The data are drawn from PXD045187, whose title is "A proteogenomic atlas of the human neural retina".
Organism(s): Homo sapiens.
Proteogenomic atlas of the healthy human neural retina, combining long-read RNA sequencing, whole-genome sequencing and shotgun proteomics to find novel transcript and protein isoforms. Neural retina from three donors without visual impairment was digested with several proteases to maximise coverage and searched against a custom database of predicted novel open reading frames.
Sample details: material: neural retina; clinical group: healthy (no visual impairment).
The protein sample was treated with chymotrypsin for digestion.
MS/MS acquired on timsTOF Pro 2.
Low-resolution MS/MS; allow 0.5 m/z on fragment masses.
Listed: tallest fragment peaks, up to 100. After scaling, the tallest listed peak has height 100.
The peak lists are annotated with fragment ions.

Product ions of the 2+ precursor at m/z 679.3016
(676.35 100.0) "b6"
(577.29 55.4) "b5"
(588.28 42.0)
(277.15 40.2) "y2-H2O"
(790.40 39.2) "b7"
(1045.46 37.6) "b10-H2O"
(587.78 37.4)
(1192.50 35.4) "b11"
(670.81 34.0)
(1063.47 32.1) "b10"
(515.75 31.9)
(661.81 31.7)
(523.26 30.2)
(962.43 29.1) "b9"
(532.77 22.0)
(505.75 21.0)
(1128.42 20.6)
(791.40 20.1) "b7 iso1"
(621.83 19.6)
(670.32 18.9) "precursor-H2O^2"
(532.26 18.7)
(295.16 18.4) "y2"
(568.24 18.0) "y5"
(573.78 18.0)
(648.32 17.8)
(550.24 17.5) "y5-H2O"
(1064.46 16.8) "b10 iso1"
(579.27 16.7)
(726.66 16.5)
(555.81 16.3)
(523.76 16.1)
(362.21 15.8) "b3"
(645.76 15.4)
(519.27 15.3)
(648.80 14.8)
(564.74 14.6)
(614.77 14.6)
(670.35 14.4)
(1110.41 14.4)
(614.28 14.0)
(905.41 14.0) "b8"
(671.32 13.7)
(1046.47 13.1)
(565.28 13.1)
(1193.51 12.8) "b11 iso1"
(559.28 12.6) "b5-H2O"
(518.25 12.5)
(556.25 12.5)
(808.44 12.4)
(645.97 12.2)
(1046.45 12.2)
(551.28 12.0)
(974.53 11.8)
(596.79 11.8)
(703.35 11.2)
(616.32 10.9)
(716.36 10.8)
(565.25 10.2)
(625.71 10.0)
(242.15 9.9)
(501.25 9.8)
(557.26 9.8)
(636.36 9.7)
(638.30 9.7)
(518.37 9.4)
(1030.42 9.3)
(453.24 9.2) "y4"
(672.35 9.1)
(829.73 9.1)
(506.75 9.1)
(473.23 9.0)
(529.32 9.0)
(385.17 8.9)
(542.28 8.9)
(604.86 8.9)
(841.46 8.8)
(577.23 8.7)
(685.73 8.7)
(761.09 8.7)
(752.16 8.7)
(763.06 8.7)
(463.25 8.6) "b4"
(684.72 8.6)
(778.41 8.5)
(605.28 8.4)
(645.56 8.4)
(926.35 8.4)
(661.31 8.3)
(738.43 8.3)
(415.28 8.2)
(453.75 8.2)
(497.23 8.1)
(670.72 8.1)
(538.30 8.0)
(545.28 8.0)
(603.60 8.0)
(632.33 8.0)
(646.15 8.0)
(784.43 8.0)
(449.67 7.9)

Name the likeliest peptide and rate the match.
(pyro)-QLHTNVNDGTEF
Conf.: secure

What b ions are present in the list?
b3, b4, b5, b6, b7, b8, b9, b10 and b11.

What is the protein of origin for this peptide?
Non-selective voltage-gated ion channel VDAC1 (VDAC1, P21796), residues 179 to 190 (shared; other genes: 1).

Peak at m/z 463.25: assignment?
m/z 463.25 is b4: the first 4 residues (QLHT), charge 1+.

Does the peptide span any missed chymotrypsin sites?
The sequence shows 1: after L2.